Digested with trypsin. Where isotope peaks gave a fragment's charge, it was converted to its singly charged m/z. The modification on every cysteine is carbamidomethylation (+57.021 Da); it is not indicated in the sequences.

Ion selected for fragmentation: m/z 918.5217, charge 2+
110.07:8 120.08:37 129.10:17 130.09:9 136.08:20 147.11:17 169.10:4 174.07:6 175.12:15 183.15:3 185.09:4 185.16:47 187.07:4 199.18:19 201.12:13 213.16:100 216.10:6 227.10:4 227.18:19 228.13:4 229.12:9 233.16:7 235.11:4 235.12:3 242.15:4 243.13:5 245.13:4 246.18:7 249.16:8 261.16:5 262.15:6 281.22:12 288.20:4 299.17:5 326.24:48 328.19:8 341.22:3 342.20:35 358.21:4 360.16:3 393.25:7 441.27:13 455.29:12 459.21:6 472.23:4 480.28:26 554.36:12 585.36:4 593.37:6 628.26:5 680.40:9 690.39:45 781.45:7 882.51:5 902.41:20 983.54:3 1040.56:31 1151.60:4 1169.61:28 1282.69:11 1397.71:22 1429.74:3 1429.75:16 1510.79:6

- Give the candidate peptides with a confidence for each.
  VLLLDIEGTTTSISFVK [99%]

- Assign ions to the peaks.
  {"y1": 147.11, "y2": 246.18, "y3": 393.25, "y4": 480.28, "y5": 593.37, "y6": 680.40, "y7": 781.45, "y9": 983.54, "y10": 1040.56, "y11": 1169.61, "y12": 1282.69, "y13": 1397.71, "y14": 1510.79, "b2": 213.16, "b3": 326.24, "b5": 554.36, "y1-H2O": 129.10, "y1-NH3": 130.09, "y11-H2O": 1151.60, "a2": 185.16, "internal-EG": 187.07, "internal-LL-CO": 199.18, "internal-SI": 201.12, "internal-LL": 227.18, "internal-LD": 229.12, "internal-SF": 235.11, "internal-IE": 243.13, "internal-LLD": 342.20, "internal-LLLD": 455.29, "immonium F": 120.08}

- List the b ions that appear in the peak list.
  b2, b3 and b5.

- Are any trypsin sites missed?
  No site was missed.